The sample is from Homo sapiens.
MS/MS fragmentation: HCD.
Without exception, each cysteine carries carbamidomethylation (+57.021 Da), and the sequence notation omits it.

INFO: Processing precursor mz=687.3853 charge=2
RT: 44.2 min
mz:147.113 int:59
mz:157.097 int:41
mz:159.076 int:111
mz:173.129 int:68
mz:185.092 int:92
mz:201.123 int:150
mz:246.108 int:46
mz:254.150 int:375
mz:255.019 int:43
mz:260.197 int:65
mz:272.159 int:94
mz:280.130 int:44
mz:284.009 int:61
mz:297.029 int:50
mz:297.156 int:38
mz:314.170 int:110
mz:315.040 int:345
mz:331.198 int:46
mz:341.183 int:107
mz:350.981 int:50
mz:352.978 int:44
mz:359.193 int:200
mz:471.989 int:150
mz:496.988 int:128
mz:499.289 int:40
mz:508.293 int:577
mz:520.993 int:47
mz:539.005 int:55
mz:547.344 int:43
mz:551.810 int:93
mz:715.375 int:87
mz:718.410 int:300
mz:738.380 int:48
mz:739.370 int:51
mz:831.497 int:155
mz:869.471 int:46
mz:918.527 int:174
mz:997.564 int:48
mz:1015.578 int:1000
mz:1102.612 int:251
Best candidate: GTLSPSLGNSSILK [99%]
Molecular formula: C59H104N16O21
Precursor mass error: -0.1 ppm
Bond coverage: 9 of 13
Protein: Nuclear pore complex protein Nup153 (NUP153, P49790)
Protein positions: 237-250
Organism: Homo sapiens
Neutral mass: 1372.756 Da
Residues the ladder does not order: G1-T2, G8-N9, S10-I12
Annotation: 147.113 y(1), 260.197 y(2), 547.344 y(5), 718.410 y(7), 831.497 y(8), 918.527 y(9), 1015.578 y(10), 508.293 y(10)²⁺, 1102.612 y(11), 551.810 y(11)²⁺, 159.076 b(2), 272.159 b(3), 359.193 b(4), 997.564 y(10)-H2O, 499.289 y(10)-H2O²⁺, 254.150 b(3)-H2O, 341.183 b(4)-H2O, 331.198 a(4), 157.097 internal SP-CO, 173.129 internal LS-CO, 185.092 internal SP, 201.123 internal LS